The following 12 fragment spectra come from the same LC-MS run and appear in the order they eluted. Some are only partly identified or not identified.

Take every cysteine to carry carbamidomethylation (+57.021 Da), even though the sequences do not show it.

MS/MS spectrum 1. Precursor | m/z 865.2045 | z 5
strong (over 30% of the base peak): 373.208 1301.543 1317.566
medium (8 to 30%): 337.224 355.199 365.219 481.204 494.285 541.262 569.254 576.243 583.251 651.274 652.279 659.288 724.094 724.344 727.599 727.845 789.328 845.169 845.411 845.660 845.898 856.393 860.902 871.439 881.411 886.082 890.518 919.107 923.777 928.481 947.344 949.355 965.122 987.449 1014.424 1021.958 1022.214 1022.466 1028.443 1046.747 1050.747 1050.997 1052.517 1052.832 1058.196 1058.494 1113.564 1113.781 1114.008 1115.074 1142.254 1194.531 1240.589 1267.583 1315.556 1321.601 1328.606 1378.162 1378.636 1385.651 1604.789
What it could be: unknown

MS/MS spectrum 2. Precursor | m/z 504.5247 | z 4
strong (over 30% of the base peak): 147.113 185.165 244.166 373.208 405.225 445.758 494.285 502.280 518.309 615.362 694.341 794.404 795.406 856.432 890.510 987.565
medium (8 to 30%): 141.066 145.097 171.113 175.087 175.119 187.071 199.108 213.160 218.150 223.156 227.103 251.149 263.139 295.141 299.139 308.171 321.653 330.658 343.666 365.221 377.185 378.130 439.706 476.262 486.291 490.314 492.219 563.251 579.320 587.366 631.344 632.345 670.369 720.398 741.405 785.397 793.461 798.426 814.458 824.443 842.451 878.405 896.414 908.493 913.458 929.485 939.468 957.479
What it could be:
1) ADGYRPPVATPPGIHIPEK - 0.98
Explained intensity: 41%
Peaks accounted for: {"y_1": 147.113, "b_2": 187.071, "int. GIH": 308.171, "b_6-18^2": 321.653, "b_6^2": 330.658, "int. PPVA": 365.221, "y_3": 373.208, "int. PGIH": 405.225, "y_8^2": 445.758, "y_4": 486.291, "int. DGYR": 492.219, "y_9^2": 494.285, "int. PPGIH": 502.280, "int. PGIHI": 518.309, "int. PPGIHI": 615.362, "y_7": 793.461, "b_8": 856.432, "y_8": 890.510, "y_9": 987.565}

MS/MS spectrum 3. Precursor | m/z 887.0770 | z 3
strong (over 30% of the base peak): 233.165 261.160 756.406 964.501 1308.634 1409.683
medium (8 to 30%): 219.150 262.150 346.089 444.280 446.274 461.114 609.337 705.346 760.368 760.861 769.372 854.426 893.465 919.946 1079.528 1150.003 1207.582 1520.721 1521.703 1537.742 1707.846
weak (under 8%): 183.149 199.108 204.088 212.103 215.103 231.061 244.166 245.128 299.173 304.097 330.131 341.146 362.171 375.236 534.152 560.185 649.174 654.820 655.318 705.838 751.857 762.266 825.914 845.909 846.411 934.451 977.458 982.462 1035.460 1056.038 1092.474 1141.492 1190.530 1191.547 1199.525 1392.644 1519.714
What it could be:
1) LFVDDDDMGLQTTQDAHFYAISR at M+1 - 0.99
Explained intensity: 84%
Peaks accounted for: {"int. VD": 215.103, "int. DD": 231.061, "a_2": 233.165, "y_2-17": 245.128, "b_2": 261.160, "y_2": 262.150, "int. GLQ": 299.173, "int. DMG": 304.097, "int. VDD": 330.131, "int. DDD": 346.089, "int. FVD": 362.171, "y_3": 375.236, "y_4": 446.274, "int. DDDD": 461.114, "y_5": 609.337, "y_11^2": 654.820, "y_11^2+i": 655.318, "y_12^2": 705.346, "y_6": 756.406, "y_13-18^2": 760.368, "y_13-17^2": 760.861, "y_13^2": 769.372, "y_14^2": 825.914, "y_15-17^2": 845.909, "y_15-17^2+i": 846.411, "y_15^2": 854.426, "y_7": 893.465, "y_16^2": 919.946, "y_8": 964.501, "y_17^2": 977.458, "y_9": 1079.528, "y_20-17^2": 1141.492, "y_20^2": 1150.003, "b_21-17^2": 1190.530, "y_21^2": 1199.525, "y_10": 1207.582, "y_11": 1308.634, "y_12-17": 1392.644, "y_12": 1409.683, "y_13-17": 1520.721, "y_13": 1537.742, "y_15": 1707.846}

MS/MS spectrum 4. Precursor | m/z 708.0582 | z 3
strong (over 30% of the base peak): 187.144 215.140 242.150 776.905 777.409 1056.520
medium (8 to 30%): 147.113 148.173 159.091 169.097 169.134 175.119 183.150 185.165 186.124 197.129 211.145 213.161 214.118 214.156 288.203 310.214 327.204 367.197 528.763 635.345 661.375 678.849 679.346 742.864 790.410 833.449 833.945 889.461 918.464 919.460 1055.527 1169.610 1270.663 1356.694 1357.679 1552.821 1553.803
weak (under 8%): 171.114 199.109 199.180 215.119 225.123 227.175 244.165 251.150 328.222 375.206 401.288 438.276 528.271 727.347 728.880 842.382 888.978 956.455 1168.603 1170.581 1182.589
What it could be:
1) TLLQLPVSTLHQ(+0.98)EMELLR - 0.98
Explained intensity: 65%
Peaks accounted for: {"y_1": 175.119, "int. LP-28": 183.150, "a_2": 187.144, "b_2-18": 197.129, "int. LL-28": 199.180, "int. LP": 211.145, "int. LQ-28": 214.156, "b_2": 215.140, "int. LL": 227.175, "int. LQ": 242.150, "int. LH": 251.150, "y_2": 288.203, "b_3-18": 310.214, "b_3": 328.222, "y_3": 401.288, "b_4-18": 438.276, "y_8^2": 528.763, "y_5": 661.375, "y_11^2": 679.346, "y_12^2": 728.880, "y_13^2": 777.409, "y_6": 790.410, "y_14^2": 833.945, "y_15-18^2": 888.978, "y_15-17^2": 889.461, "y_7": 919.460, "y_8": 1056.520, "y_9": 1169.610, "y_10": 1270.663, "y_11": 1357.679, "y_13": 1553.803}

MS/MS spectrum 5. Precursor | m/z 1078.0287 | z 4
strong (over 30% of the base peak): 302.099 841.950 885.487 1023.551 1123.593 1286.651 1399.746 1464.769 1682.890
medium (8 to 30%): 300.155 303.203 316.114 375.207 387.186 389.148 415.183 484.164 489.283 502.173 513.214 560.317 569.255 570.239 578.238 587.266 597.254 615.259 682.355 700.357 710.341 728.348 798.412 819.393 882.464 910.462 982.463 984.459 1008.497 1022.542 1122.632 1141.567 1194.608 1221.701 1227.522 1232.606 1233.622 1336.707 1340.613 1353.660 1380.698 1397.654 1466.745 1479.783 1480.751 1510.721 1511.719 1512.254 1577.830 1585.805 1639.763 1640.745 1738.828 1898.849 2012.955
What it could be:
1) AEDEGILCVEGINGGPVHIDYNCIPSVIYTHPEVAWVGK at M+1 - 0.55
2) AEDEGILCVEGIN(+0.98)GGPVHIDYNCIPSVIYTHPEVAWVGK - 0.30
3) something unlisted - 0.15
Peaks accounted for for the first candidate: {"int. EGI": 300.155, "int. DEG": 302.099, "y_3": 303.203, "b_3": 316.114, "int. CVE": 389.148, "int. DEGI": 415.183, "b_5-18": 484.164, "y_4": 489.283, "b_5": 502.173, "y_5": 560.317, "a_6": 587.266, "b_6-18": 597.254, "b_6": 615.259, "int. PEVAWV": 682.355, "a_7": 700.357, "b_7-18": 710.341, "b_7": 728.348, "y_15^2": 841.950, "y_8": 885.487, "y_9": 1022.542, "y_9+i": 1023.551, "y_10": 1123.593, "y_11": 1286.651, "y_12": 1399.746, "b_28^2": 1511.719, "y_15": 1682.890}

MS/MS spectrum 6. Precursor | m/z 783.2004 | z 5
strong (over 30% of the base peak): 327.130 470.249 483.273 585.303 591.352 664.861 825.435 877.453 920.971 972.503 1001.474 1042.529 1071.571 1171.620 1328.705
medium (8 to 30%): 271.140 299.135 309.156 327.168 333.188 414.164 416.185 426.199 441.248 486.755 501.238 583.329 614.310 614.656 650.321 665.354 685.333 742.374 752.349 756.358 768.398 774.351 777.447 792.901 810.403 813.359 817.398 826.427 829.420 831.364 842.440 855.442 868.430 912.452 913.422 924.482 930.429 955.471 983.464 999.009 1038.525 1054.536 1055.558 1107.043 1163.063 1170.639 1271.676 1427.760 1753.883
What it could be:
1) NTTPTQM(+15.99)GVAVAQAALQESGVSPNDVGTVVFGNAIHSAR at M+1 - 0.75
2) something unlisted - 0.25
Peaks accounted for: {"int. AQA": 271.140, "b_3-18": 299.135, "int. PTQ-18": 309.156, "int. PND": 327.130, "int. PTQ": 327.168, "y_3": 333.188, "int. SPND": 414.164, "int. PNDV": 426.199, "y_4": 470.249, "y_9^2": 486.755, "y_5": 583.329, "y_17^3": 585.303, "y_18^3": 614.310, "y_13^2": 664.861, "y_7": 768.398, "y_8": 825.435, "y_25^3": 842.440, "y_17-18^2": 868.430, "y_17^2": 877.453, "y_18-17^2": 912.452, "y_18^2": 920.971, "y_9-17": 955.471, "y_9": 972.503, "y_20^2": 999.009, "y_21^2": 1042.529, "y_10-17": 1054.536, "y_10": 1071.571, "y_22^2": 1107.043, "y_11": 1170.639, "y_12": 1271.676, "y_13": 1328.705, "y_14": 1427.760, "y_17": 1753.883}

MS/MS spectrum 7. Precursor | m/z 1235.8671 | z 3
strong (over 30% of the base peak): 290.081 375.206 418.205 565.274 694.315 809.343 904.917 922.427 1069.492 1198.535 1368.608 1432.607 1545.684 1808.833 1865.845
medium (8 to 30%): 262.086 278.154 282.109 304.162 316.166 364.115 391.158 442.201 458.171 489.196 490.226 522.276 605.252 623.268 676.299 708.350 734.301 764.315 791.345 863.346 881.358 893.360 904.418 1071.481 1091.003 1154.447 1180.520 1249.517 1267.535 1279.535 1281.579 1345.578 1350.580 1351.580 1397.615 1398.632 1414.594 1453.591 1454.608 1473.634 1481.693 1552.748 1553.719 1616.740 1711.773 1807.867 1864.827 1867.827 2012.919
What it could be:
1) YSGTVDEEGTDIEGFADSSQAISM(+15.99)EFLDEFNER at M+1 - 0.95
Explained intensity: 65%
Peaks accounted for: {"y_2": 304.162, "int. SM(+15.99)E": 364.115, "b_4-18": 391.158, "y_3": 418.205, "b_5-18": 490.226, "y_4": 565.274, "b_6-18": 605.252, "b_6": 623.268, "y_5-18": 676.299, "y_5": 694.315, "b_7-18": 734.301, "y_6": 809.343, "b_8-18": 863.346, "b_8": 881.358, "y_7-18": 904.418, "y_7": 922.427, "y_8": 1069.492, "b_11": 1154.447, "y_9-18": 1180.520, "y_9": 1198.535, "b_12-18": 1249.517, "b_12": 1267.535, "y_10-64": 1281.579, "y_10": 1345.578, "y_11-64": 1368.608, "y_11-18": 1414.594, "y_11": 1432.607, "b_14": 1453.591, "y_12-64": 1481.693, "y_12": 1545.684, "y_13": 1616.740}

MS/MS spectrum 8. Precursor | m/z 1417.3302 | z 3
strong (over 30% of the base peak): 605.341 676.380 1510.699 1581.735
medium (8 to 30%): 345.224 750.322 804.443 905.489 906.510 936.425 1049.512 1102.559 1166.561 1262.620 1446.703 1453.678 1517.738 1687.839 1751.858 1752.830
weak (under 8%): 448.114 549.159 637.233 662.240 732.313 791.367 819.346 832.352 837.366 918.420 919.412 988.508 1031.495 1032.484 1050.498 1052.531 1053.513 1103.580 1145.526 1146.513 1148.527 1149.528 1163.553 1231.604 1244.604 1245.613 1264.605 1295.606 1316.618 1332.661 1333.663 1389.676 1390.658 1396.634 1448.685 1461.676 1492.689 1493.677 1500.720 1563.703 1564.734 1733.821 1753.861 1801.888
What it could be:
1) LCGSGFQSVINVAQDFLTGDCDIGIAGGTENM(+15.99)TQAPYAVR at M+1 - 0.95
Explained intensity: 81%
Peaks accounted for: {"y_3": 345.224, "int. GDCD": 448.114, "y_5": 605.341, "y_6": 676.380, "b_7-18": 732.313, "b_7": 750.322, "y_15^2": 791.367, "y_7": 804.443, "b_8-18": 819.346, "b_8": 837.366, "y_8": 905.489, "b_9-18": 918.420, "b_9": 936.425, "b_10-18": 1031.495, "b_10-17": 1032.484, "b_10": 1049.512, "y_9": 1052.531, "y_10-64": 1102.559, "b_11-17": 1146.513, "y_10-17": 1149.528, "b_11": 1163.553, "y_10": 1166.561, "y_11-64": 1231.604, "b_12-18": 1244.604, "b_12-18+i": 1245.613, "b_12": 1262.620, "y_11": 1295.606, "b_13-17": 1316.618, "y_12-64": 1332.661, "b_13": 1333.663, "y_13-64": 1389.676, "y_14-64": 1446.703, "y_13": 1453.678, "y_14-18": 1492.689, "y_14-17": 1493.677, "y_14": 1510.699, "y_15-64": 1517.738, "y_15": 1581.735, "y_17-64": 1687.839, "y_17-18": 1733.821, "y_17": 1751.858}

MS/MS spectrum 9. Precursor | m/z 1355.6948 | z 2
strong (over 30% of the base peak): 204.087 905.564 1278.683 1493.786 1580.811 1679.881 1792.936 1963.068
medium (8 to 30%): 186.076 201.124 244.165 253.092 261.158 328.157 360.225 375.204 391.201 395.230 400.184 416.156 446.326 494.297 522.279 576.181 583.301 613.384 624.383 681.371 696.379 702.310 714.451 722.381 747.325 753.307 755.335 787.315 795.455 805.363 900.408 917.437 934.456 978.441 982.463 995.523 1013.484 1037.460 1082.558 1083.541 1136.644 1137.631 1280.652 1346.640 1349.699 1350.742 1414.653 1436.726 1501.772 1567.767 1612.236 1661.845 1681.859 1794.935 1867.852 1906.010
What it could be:
1) AEFGDNLGLIVSGSAPVSAEVLNFFR at M+1 - 0.99
Explained intensity: 51%
Peaks accounted for: {"int. LNF": 375.204, "int. GDNL": 400.184, "y_4": 583.301, "y_5": 696.379, "b_7": 747.325, "b_8-17": 787.315, "y_6": 795.455, "b_9-17": 900.408, "b_9": 917.437, "y_8": 995.523, "b_10-17": 1013.484, "y_9": 1082.558, "y_11": 1278.683, "y_12": 1349.699, "y_13": 1436.726, "y_14": 1493.786, "y_15": 1580.811, "y_16-18": 1661.845, "y_16": 1679.881, "y_17": 1792.936, "y_18": 1906.010, "y_19": 1963.068}

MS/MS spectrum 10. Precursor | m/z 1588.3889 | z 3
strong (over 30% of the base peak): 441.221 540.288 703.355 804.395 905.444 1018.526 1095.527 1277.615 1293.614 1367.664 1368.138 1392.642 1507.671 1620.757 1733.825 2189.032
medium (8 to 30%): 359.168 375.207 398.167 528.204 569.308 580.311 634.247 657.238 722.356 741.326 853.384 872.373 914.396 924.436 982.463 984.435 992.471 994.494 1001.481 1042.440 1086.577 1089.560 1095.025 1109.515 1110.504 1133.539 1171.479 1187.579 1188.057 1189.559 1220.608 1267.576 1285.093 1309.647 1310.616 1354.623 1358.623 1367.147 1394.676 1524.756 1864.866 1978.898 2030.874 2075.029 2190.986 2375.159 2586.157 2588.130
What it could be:
1) GETEEEYFWCIEQTIIFPDGQPLNMILDDGSDLTTYVHER at M+2 - 0.75
2) GETEEEYFWCIEQ(+0.98)TIIFPDGQPLNMILDDGSDLTTYVHER at M+1 - 0.25
A deamidated peptide is hard to tell from a heavier isotope of the unmodified one.
Peaks accounted for for the first candidate: {"int. PDGQ": 398.167, "y_3": 441.221, "b_5-18": 528.204, "y_4": 540.288, "b_6-18": 657.238, "y_5": 703.355, "y_6": 804.395, "y_7": 905.444, "y_16-17^2": 924.436, "y_8": 1018.526, "y_19^2": 1095.025, "y_19^2+i": 1095.527, "y_9": 1133.539, "b_9": 1171.479, "y_21^2": 1187.579, "y_10": 1220.608, "y_11": 1277.615, "y_23-17^2": 1285.093, "y_23^2": 1293.614, "y_24-17^2": 1358.623, "y_24^2": 1367.147, "y_12": 1392.642, "y_13": 1507.671, "y_14": 1620.757, "y_15": 1733.825, "y_16": 1864.866, "y_17": 1978.898, "y_19": 2189.032}

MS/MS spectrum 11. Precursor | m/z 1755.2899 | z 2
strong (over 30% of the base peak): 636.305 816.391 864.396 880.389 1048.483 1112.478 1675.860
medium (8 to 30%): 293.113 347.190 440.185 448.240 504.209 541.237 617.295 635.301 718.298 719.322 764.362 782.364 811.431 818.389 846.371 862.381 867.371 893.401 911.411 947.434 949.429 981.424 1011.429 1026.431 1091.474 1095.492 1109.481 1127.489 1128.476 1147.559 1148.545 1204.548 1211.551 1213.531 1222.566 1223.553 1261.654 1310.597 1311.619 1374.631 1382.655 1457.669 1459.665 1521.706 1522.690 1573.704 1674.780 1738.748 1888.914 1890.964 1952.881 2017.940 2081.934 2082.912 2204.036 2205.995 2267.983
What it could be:
1) LGATYEFEDTLWETLTDFYVTMPM(+15.99)GMTAEK at M+3 - 0.75
2) LGATYEFEDTLWETLTDFYVTM(+15.99)PMGMTAEK at M+3 - 0.10
3) something unlisted - 0.15
These differ only in where the modification sits.
Peaks accounted for for the first candidate: {"y_3": 347.190, "y_4": 448.240, "b_6-18": 617.295, "b_6": 635.301, "y_6": 636.305, "b_7-18": 764.362, "b_7": 782.364, "y_8-64": 816.391, "y_8-18": 862.381, "y_8": 880.389, "b_8-18": 893.401, "b_8": 911.411, "y_9-64": 947.434, "y_9": 1011.429, "b_9": 1026.431, "y_10-64": 1048.483, "b_10-18": 1109.481, "y_10": 1112.478, "b_10": 1127.489, "y_11": 1211.551, "b_11-18": 1222.566, "y_12": 1374.631, "y_13": 1521.706, "y_26-18^2": 1573.704}

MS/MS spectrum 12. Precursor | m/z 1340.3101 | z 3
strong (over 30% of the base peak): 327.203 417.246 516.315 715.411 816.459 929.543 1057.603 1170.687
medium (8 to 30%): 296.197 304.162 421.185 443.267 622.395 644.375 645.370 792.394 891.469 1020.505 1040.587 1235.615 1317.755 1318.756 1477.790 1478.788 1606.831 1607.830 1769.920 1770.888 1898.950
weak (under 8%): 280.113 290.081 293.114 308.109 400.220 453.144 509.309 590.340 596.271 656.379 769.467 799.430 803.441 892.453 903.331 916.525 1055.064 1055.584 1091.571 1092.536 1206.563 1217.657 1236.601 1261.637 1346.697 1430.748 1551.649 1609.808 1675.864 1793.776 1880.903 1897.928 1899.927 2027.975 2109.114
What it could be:
1) NVIPVVFFSDVEADDDDLEQYECFLQITAQVIER at M+2 - 0.75
2) NVIPVVFFSDVEADDDDLEQ(+0.98)YECFLQITAQVIER at M+1 - 0.25
A deamidated peptide is hard to tell from a heavier isotope of the unmodified one.
Peaks accounted for for the first candidate: {"int. CF-28": 280.113, "int. EC": 290.081, "int. YE": 293.114, "int. PVV": 296.197, "y_2": 304.162, "int. CF": 308.109, "b_3": 327.203, "y_3-17": 400.220, "y_3": 417.246, "int. PVVF": 443.267, "int. YEC": 453.144, "y_4": 516.315, "b_6": 622.395, "y_5": 644.375, "y_6": 715.411, "b_7": 769.467, "y_7-17": 799.430, "y_7": 816.459, "b_8": 916.525, "y_8": 929.543, "y_9": 1057.603, "y_10": 1170.687, "b_11": 1217.657, "y_11": 1317.755, "y_11+i": 1318.756, "b_12": 1346.697, "y_12": 1477.790, "y_12+i": 1478.788, "y_13": 1606.831, "y_13+i": 1607.830}

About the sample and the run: Organism of origin: Trichuris suis. Proteins were digested with trypsin. Measurements were performed with Q Exactive as the instrument.